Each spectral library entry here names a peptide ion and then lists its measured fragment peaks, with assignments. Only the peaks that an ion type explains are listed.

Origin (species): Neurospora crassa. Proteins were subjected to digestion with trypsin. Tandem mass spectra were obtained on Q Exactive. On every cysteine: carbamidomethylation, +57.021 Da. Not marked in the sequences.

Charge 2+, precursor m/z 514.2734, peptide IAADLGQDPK
101.072 [4590] [Imm-Q] | 129.103 [10000] [y1-18] | 130.087 [3127] [y1-17] | 147.113 [4448] [y1] | 157.134 [3760] [a2]
185.129 [4155] [b2] | 226.155 [1882] [y2-18] | 244.166 [8359] [y2] | 258.108 [1414] [int AAD] | 414.200 [1033] [int DLGQ]
544.273 [2012] [y5] | 657.358 [1737] [y6] | 772.380 [1279] [y7] | 843.415 [1417] [y8] | 914.455 [1377] [y9]
Reliability: 99%

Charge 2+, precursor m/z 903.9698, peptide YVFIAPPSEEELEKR
120.081 [3872] [Imm-F] | 136.076 [3972] [Imm-Y] | 141.102 [1135] [int AP-28] | 169.097 [1265] [int AP] | 175.120 [2063] [y1]
233.166 [3745] [int FI-28] | 235.145 [6235] [a2] | 247.145 [1248] [int VF] | 261.160 [2905] [int FI] | 263.139 [9702] [b2]
303.214 [2397] [y2] | 332.198 [1488] [int FIA] | 360.230 [792] [int VFI] | 410.208 [5957] [b3] | 545.343 [791] [y4]
558.782 [2012] [y9^2] | 607.308 [5552] [y10^2] | 803.421 [989] [y6] | 1019.500 [1461] [y8] | 1116.555 [3203] [y9]
1213.608 [10000] [y10] | 1284.644 [2374] [y11]
Reliability: 99%